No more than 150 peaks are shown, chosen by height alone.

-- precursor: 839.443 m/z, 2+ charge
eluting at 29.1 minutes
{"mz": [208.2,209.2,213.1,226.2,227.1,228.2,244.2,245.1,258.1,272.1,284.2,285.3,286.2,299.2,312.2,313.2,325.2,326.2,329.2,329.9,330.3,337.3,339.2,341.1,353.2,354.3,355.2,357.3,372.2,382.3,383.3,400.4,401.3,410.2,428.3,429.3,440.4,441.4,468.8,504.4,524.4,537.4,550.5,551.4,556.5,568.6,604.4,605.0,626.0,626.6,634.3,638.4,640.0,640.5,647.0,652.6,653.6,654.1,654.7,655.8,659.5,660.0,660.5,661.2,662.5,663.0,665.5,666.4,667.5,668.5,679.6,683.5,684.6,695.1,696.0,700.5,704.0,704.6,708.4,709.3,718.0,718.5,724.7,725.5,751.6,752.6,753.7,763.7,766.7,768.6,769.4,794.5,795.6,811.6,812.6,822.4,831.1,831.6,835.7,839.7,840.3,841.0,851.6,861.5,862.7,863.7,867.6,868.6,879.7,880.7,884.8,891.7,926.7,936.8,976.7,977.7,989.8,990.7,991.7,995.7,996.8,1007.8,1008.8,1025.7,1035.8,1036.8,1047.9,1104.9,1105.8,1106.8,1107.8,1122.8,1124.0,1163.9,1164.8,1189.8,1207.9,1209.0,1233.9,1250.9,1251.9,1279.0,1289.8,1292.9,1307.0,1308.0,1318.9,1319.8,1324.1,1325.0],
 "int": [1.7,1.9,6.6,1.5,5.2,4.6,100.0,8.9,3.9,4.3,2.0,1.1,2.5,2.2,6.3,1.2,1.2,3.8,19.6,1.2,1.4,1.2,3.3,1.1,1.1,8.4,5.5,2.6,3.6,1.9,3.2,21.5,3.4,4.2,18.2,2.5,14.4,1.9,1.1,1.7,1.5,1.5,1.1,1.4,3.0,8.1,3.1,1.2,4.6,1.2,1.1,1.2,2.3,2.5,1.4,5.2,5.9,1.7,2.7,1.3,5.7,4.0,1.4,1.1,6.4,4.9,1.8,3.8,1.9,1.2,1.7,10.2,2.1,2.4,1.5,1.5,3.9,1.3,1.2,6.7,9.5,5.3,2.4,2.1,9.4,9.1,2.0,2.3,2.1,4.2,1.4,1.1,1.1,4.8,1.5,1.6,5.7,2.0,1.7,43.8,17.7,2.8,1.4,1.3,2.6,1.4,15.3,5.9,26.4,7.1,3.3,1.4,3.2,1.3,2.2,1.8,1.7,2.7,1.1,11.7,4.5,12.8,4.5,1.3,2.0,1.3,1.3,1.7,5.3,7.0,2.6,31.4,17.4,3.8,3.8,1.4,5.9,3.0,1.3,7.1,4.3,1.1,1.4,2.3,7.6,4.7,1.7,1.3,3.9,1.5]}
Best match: AAEGVKPVDKPDVQPQ
How sure: 99%
PTMs: none
Chemical formula: C73H120N20O25
Explained intensity: 46%
Backbone bonds with an ion: 11 of 15
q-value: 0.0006
Matched peaks:
244.2	y2+ or a3+
272.1	b3+
329.2	b4+
354.3	y3-H2O+
372.2	y3+
400.4	a5+
428.3	b5+
429.3	b5+ isotope
556.5	b6+
653.6	b7+
683.5	y6+
684.6	y6+ isotope
718.0	b14++
811.6	y7+
812.6	y7+ isotope
867.6	b9+
868.6	b9+ isotope
926.7	y8+
995.7	b10+
996.8	b10+ isotope
1007.8	y9-H2O+
1105.8	y10-NH3+
1122.8	y10+
1124.0	y10+ isotope
1207.9	b12+
1209.0	b12+ isotope
1250.9	y11+
1251.9	y11+ isotope
1307.0	b13+
1308.0	b13+ isotope

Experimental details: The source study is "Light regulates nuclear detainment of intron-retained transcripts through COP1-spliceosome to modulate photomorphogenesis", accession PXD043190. Sampled organism(s): Arabidopsis thaliana. Recorded for this sample: genotype: DCS4 overexpression (Flag tag); treatment: immunoprecipitation bait DCS4 (Flag tag). Digest: trypsin. Fragmentation: HCD; instrument: Orbitrap Fusion. Fragments were measured at unit resolution, so match them within 0.5 m/z.